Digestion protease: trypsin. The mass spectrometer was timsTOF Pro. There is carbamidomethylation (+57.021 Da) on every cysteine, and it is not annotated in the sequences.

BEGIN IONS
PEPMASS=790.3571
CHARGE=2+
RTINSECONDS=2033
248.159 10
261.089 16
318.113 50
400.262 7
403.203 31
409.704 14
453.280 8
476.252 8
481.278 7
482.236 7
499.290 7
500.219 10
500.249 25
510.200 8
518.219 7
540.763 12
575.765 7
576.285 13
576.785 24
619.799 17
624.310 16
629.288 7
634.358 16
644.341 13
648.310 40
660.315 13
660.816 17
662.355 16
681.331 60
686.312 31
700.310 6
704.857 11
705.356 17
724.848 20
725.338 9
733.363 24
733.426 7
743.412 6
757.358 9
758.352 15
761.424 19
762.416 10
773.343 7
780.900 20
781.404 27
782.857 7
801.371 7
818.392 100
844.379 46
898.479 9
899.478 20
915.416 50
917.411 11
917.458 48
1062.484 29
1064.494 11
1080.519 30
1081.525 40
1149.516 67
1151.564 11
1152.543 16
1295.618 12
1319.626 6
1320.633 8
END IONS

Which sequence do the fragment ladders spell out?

The precursor at m/z 790.3571 with charge 2+ has a neutral mass of 1578.700 Da.

y series, C-terminal residue first, counted from water plus a proton (19.018):
y2 248.159: +229.141 = a gap that may be K + T (this step gives no order)
y4 500.249: +252.090 = a gap that may be D + H (this step gives no order)
y5 629.288: +129.039 = E
y6 686.312: +57.024 = G
y7 757.358: +71.046 = A
y8 844.379: +87.021 = S
y9 915.416: +71.037 = A
y10 1062.484: +147.068 = F
y11 1149.516: +87.032 = S
y13 1319.626: +170.110 = a gap that may be A + V, or G + L/I (this step gives no order)
MH+ minus the last y ion: 260.08 = a gap that may be E + M (this step gives no order)

b ladder from the N-terminus, baseline proton = 1.007:
b2 261.089: +260.082 = a gap that may be E + M (this step gives no order)
b3 318.113: +57.024 = G
b5 518.219: +200.106 = a gap that may be L/I + S, or T + V (this step gives no order)

From b 318.113, y 1149.516 and the neutral mass: 113.09 = L/I

These steps get as far as <260.082>GLSFASAGE<252.090><229.141>, leaving the gaps open. Read L as L or I.

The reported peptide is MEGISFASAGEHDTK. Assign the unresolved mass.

ME accounts for the 260.082 gap (calc. 260.083).
HD accounts for the 252.090 gap (calc. 252.086).
TK accounts for the 229.141 gap (calc. 229.143).
Whole peptide: calculated 1578.698 Da, measured 1578.700.

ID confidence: 99%
Assignments: 248.159 y2; 500.249 y4; 629.288 y5; 686.312 y6; 757.358 y7; 844.379 y8; 915.416 y9; 1062.484 y10; 1149.516 y11; 1319.626 y13; 660.315 y13^2+; 724.848 y14^2+; 261.089 b2; 318.113 b3; 518.219 b5; 482.236 y4-H2O; 500.219 b5-H2O; 660.816 y13^2+ M+1; 1320.633 y13 M+1
Another precursor seems to contribute: LGLGSAYVHGSQYAR, 2+, precursor 789.91. Ions: 499.290 b6; 624.310 y5; 662.355 b7; 681.331 y6; 761.424 b8; 818.392 y7; 898.479 b9; 917.458 y8; 1080.519 y9; 1151.564 y10; 1295.618 y12